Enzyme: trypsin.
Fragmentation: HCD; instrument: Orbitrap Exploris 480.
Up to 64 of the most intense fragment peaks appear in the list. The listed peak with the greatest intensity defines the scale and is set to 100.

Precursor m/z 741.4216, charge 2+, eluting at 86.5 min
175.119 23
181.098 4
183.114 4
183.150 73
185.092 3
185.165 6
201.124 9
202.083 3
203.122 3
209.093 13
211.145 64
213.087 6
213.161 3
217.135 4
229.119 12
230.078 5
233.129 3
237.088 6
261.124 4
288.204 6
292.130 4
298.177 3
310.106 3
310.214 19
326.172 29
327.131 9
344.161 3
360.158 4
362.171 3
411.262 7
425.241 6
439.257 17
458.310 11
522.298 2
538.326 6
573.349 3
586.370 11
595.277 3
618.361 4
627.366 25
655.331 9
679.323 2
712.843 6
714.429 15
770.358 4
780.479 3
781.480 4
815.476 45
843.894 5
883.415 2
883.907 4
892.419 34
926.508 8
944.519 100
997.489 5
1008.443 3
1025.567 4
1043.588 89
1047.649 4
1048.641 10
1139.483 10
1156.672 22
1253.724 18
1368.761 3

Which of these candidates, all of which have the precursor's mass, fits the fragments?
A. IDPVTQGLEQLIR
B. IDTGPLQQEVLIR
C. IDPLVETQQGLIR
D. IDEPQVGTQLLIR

IDPLVETQQGLIR (C).

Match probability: 99%
Fragment ions:
175.12: y(1)
183.15: internal PL-CO
185.09: internal DP-CO
185.17: internal LV-CO
201.12: a(2)
211.15: internal PL
213.09: internal DP
213.16: internal LV
229.12: b(2)
288.20: y(2)
298.18: a(3)
310.21: internal PLV
326.17: b(3)
411.26: a(4)
425.24: internal DPLV
439.26: b(4)
458.31: y(4)
522.30: y(9)++
538.33: b(5)
586.37: y(5)
618.36: y(11)-H2O++
627.37: y(11)++
714.43: y(6)
815.48: y(7)
926.51: y(8)-H2O
944.52: y(8)
1043.59: y(9)
1156.67: y(10)
1253.72: y(11)
1368.76: y(12)